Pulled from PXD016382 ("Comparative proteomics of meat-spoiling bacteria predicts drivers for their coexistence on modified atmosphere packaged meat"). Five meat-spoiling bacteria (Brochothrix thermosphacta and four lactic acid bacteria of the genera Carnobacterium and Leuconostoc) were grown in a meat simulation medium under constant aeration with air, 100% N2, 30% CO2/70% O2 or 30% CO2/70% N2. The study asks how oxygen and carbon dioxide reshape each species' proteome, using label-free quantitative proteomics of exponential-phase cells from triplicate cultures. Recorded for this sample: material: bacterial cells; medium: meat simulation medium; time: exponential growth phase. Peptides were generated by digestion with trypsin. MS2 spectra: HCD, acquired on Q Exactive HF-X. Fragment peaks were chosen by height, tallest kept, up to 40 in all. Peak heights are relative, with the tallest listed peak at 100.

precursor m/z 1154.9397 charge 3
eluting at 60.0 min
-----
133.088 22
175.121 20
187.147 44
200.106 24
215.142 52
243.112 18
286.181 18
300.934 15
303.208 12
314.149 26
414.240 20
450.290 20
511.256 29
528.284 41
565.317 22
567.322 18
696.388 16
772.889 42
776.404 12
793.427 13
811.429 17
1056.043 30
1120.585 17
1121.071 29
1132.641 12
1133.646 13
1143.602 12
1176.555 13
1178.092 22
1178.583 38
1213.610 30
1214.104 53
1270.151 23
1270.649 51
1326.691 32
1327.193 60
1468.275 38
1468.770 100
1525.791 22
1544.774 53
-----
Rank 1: TLAQNPSVLLADEPVAALDPVTAHEVMDDFKR
Match confidence: fairly high
Alternative assignments: none close
PTMs: none
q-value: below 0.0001
Peak identities:
- y1, 175.12
- y3, 450.29
- y4, 565.32
- y9, 1176.56
- y13, 1544.77
- y13++, 772.89
- y19++, 1056.04
- y20++, 1120.59
- y21++, 1178.09
- y22++, 1213.61
- y23++, 1270.15
- y27++, 1468.28
- b2, 215.14
- b3, 286.18
- b4, 414.24
- b5, 528.28
- b8, 811.43
- b26++, 1326.69
- b5-NH3, 511.26
- b8-H2O, 793.43
- a2, 187.15
- internal AQ, 200.11
- internal QN, 243.11
- internal AQN, 314.15
- internal PVAALD, 567.32
- y22++ isotope, 1214.10
- y23++ isotope, 1270.65
- b26++ isotope, 1327.19
- y27++ isotope, 1468.77